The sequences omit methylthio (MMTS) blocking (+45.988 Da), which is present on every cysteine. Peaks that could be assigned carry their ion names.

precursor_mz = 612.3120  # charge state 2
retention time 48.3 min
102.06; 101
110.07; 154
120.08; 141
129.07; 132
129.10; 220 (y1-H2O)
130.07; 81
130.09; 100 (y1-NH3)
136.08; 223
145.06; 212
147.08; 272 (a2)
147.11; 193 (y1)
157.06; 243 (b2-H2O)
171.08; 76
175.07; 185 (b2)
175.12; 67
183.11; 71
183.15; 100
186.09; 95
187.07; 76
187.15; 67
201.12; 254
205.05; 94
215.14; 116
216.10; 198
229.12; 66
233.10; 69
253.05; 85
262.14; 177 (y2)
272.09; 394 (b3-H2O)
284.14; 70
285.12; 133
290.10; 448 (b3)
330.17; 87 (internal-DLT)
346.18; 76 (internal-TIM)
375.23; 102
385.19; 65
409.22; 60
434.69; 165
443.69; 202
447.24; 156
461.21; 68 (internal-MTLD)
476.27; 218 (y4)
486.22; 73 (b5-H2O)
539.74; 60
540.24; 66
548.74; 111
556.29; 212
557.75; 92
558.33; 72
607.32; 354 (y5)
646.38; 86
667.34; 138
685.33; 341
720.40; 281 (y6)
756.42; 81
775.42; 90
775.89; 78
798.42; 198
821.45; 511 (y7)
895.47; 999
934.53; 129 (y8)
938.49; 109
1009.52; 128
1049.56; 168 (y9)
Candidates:
#1 SSDLTIMTLDK, near certain
Modifications: none
Chemical formula: C51H90N12O20S
Monoisotopic mass: 1222.6115 Da
Mass error: -1.7 ppm
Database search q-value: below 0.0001
Residues whose order the peaks leave open: T8-L9

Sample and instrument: The sample comes from Saccharomyces cerevisiae. Experimental condition: material: mitochondria; method: Orbitrap Exploris 480, DDA positive mode. Digestion was done with trypsin.